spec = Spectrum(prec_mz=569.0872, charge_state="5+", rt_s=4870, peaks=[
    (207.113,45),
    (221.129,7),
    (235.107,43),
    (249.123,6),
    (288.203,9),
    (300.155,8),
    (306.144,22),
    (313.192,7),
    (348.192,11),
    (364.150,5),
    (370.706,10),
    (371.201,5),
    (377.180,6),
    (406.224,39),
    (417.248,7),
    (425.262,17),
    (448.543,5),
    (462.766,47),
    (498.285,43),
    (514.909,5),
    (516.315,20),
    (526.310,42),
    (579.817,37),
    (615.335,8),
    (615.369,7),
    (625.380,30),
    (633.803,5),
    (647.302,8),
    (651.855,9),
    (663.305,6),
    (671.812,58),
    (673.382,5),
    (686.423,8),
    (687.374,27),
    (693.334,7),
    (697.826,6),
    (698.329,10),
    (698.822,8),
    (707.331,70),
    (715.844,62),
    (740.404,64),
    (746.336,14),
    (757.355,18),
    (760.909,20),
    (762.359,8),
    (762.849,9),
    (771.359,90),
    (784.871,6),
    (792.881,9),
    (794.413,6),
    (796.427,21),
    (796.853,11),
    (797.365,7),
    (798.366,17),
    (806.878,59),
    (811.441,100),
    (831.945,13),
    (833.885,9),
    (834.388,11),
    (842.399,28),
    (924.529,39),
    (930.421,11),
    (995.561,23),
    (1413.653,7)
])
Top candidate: FTDWSHRPLSDAQAAYALADVTHLR [confident, 99%]
Modified residues: none
Chemical formula: C127H189N37O38
Backbone bonds with an ion: 16 of 24
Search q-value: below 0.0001
Order taken from the database: F1-T2, W4-R7, P8-D11, L24-R25
Explained peaks:
811.441 y7
771.359 b13 2+
707.331 b12 2+
740.404 y6
806.878 b14 2+
671.812 b11 2+
462.766 y8 2+
207.113 internal-AY-CO
498.285 y9 2+
235.107 internal-AY
526.310 y4
406.224 y7 2+
924.529 y8
579.817 y10 2+
625.380 y5
842.399 b15 2+
995.561 y9
306.144 internal-AAY
425.262 y3
798.366 b14-NH3 2+
834.388 b15-NH3 2+ iso1
348.192 internal-YAL
930.421 b7
370.706 y6 2+
698.329 b12-H2O 2+
762.849 b13-NH3 2+
833.885 b15-NH3 2+
288.203 y2
300.155 internal-LAD
762.359 b13-H2O 2+
615.335 y11 2+
698.822 b12-NH3 2+
221.129 a2
1413.653 b12
313.192 y5 2+
794.413 y7-NH3
249.123 b2
377.180 internal-AAYA
663.305 b11-NH3 2+
364.150 b3

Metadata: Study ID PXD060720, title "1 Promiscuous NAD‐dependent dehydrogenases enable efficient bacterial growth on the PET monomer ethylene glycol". Species sampled: Paracoccus denitrificans SD1. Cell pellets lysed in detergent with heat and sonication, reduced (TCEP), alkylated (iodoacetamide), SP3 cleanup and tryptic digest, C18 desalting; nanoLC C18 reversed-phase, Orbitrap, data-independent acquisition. Sample details: material: cells. Digestion enzyme: trypsin. The instrument in this experiment was Orbitrap Exploris 480; ions were fragmented by HCD.